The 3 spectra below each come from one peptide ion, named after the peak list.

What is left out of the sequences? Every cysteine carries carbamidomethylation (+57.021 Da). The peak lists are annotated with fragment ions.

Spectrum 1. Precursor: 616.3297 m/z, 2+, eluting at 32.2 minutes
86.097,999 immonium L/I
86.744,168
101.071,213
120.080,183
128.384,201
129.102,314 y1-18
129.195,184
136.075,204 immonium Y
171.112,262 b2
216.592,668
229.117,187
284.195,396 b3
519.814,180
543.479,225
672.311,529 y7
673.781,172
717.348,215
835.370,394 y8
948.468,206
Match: GILLYGPPGCGK (fairly high, 90%)
PTMs: only the fixed ones

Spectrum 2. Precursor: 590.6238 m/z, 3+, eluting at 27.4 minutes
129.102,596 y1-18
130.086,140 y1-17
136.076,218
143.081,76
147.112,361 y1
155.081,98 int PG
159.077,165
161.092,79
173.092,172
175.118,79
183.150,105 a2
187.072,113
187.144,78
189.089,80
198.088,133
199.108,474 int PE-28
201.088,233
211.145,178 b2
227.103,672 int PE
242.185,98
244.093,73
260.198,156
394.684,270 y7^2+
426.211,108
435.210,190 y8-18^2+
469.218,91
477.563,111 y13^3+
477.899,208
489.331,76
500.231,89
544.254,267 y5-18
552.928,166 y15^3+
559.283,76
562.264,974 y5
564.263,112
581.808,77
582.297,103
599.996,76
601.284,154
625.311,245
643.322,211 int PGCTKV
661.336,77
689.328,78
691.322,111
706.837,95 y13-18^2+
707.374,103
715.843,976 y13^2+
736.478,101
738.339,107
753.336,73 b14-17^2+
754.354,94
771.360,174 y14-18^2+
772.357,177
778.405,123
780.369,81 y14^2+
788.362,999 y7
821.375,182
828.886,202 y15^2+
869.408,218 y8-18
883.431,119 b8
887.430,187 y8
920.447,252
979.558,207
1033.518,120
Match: IPEPGCTKVPEPGCTK (fairly high, 90%)
PTMs: only the fixed ones

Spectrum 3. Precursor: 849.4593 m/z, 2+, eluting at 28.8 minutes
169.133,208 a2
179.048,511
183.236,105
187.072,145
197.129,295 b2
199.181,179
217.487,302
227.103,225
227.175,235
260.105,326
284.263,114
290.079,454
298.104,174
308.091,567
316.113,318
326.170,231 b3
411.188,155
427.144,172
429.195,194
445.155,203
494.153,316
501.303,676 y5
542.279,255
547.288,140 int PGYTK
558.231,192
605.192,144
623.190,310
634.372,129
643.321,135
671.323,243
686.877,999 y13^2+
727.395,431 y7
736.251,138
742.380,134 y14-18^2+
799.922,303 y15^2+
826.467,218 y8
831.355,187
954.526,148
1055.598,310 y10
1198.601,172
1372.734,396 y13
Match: VPEPGYTKVPEPGSIK (fairly high, 90%)
PTMs: none

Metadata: Digestion protease: trypsin. The measurements were made on Q Exactive HF.